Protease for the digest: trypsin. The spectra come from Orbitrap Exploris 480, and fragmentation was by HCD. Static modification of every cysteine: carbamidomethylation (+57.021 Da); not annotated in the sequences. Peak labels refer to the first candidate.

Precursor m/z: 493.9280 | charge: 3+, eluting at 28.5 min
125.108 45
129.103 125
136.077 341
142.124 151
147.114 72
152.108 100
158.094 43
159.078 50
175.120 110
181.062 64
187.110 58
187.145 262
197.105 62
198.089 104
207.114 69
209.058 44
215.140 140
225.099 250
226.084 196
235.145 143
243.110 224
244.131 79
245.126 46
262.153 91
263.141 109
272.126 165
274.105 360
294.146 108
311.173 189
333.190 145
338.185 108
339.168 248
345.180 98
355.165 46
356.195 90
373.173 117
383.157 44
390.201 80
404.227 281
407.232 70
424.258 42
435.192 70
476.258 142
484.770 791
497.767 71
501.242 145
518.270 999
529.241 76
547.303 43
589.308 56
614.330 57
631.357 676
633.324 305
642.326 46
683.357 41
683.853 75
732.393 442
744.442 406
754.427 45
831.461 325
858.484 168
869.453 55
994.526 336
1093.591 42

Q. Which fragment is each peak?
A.
  129.103 y1-H2O
  136.077 Imm-Y
  147.114 y1
  187.145 a2
  215.140 b2
  272.126 internal-GDV
  274.105 internal-TGD
  373.173 y3-NH3
  390.201 y3
  407.232 y7-H2O 2+
  435.192 internal-GDVY
  497.767 y8 2+
  547.303 y9 2+
  633.324 y5
  683.853 y12 2+
  732.393 y6
  831.461 y7
  994.526 y8
  1093.591 y9

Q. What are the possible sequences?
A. LTGDVYVVDKNEK
Estimated confidence: 0.99
Could also be: none found

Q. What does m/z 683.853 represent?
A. The peak at m/z 683.853 comes from y12 2+, that is, the last 12 residues (TGDVYVVDKNEK), charge 2+.

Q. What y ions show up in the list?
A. y1, y3, y5, y6, y7, y8, y9 and y12.